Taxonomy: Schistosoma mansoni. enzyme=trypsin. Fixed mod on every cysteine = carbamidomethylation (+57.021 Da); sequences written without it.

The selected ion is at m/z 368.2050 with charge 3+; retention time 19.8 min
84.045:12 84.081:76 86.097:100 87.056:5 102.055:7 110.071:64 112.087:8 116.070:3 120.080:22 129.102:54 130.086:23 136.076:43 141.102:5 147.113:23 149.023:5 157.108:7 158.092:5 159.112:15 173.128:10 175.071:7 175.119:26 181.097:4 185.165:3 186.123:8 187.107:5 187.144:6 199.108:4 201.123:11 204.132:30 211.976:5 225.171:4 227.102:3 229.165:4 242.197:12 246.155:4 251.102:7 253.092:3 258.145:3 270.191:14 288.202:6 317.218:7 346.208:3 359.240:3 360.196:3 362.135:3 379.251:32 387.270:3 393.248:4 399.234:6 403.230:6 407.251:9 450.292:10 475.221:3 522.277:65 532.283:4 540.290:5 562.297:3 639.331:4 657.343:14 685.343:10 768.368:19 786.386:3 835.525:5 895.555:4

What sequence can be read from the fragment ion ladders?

Taking the precursor at m/z 368.2050 with its charge of 3+, we get a neutral mass of 1101.593 Da.

y ladder, read from the C-terminal end, beginning with water plus a proton (19.018):
y1 147.113: +128.095 = K
y2 204.132: +57.019 = G
y3 317.218: +113.086 = L/I
Between the last y ion and the whole peptide (MH+): 785.38 = unidentified residues

b-ion series, N-terminus onward, starting at 1.007 (a proton):
b2 270.191: +269.184 = maybe L/I + R; order not shown
b3 407.251: +137.060 = H
b4 522.277: +115.026 = D
b5 685.343: +163.066 = Y
b6 786.386: +101.043 = T
From the last b ion to the whole peptide (MH+ - H2O): 298.20 = unidentified residues

Reading, N- to C-terminus: <gap 269.184>HDYTLGK (unresolved stretches are given as masses). L stands for leucine or isoleucine, which have the same mass.

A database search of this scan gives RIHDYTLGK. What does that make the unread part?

269.184 Da is RI, whose residues add up to 269.185.
Calculated mass 1101.593 Da; observed 1101.593 Da.

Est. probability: 99%
Fragment matches:
* 84.081 = K-NH3 immonium
* 86.097 = L/I immonium
* 110.071 = H immonium
* 112.087 = R-NH3 immonium
* 129.102 = y(1)-H2O+
* 130.086 = y(1)-NH3+
* 136.076 = Y immonium
* 147.113 = y(1)+
* 159.112 = y(3)++
* 186.123 = y(2)-H2O+
* 187.107 = y(2)-NH3+
* 201.123 = y(4)-NH3++
* 204.132 = y(2)+
* 242.197 = a(2)+
* 253.092 = int(HD)
* 270.191 = b(2)+
* 317.218 = y(3)+
* 379.251 = a(3)+
* 407.251 = b(3)+
* 522.277 = b(4)+
* 657.343 = a(5)+
* 685.343 = b(5)+
* 768.368 = b(6)-H2O+
* 786.386 = b(6)+